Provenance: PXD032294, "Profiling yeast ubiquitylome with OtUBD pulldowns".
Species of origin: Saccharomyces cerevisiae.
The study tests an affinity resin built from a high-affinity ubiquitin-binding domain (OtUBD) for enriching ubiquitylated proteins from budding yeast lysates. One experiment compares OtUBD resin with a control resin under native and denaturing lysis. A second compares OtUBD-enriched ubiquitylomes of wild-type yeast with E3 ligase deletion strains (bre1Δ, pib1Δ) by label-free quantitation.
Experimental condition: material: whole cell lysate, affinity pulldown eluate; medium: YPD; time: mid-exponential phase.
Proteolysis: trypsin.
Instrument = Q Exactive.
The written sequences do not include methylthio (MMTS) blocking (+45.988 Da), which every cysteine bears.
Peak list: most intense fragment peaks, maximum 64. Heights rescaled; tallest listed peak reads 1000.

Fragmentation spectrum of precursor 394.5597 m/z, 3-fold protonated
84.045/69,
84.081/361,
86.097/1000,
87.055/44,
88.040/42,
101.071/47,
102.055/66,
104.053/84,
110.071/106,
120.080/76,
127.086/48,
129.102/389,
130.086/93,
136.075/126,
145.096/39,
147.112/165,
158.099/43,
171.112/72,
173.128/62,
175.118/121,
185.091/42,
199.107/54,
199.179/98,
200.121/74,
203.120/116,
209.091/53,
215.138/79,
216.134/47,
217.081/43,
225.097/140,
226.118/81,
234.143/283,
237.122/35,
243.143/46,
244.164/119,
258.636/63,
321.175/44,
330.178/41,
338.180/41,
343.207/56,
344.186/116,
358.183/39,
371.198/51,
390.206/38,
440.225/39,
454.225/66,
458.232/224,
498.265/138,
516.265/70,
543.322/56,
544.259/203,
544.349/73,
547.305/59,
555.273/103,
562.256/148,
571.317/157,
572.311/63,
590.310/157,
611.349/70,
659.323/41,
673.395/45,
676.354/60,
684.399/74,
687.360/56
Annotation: 86.10 (imm(L/I)), 129.10 (y1-H2O), 84.08 (imm(K-NH3)), 234.14 (y2), 458.23 (y4), 147.11 (y1), 571.32 (y5), 498.27 (b5), 110.07 (imm(H)), 130.09 (y1-NH3), 226.12 (b2-NH3), 684.40 (y6), 611.35 (b6), 371.20 (y3), 216.13 (y2-H2O), 243.14 (b2), 87.06 (a1), 338.18 (internal ISH), 330.18 (b3), 440.23 (y4-H2O)
Interpretation: NKSPALISHSK (0.99)
Molecular formula: C51H88N16O16
Calculated mass: 1180.6564 Da
Precursor mass error: +0.7 ppm
Backbone bonds with an ion: 8 of 10
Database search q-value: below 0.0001
Source protein: Oxysterol-binding protein homolog 2 (OSH2, Q12451)
Position in protein: 408-418
Organism: Saccharomyces cerevisiae
Neutral mass: 1180.657 Da